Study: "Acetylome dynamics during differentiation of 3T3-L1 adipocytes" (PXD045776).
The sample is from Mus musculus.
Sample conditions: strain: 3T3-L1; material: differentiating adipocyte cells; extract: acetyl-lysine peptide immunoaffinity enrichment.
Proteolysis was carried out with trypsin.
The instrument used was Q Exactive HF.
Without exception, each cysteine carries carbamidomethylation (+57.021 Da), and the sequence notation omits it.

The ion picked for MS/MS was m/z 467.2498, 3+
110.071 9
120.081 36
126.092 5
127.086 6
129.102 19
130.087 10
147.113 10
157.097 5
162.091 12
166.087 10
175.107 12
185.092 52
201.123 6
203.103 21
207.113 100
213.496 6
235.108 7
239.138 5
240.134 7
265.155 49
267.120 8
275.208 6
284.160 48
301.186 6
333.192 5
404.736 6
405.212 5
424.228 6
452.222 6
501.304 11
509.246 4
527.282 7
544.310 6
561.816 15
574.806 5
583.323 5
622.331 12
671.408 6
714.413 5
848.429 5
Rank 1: unassigned
Measured neutral mass: 1398.728 Da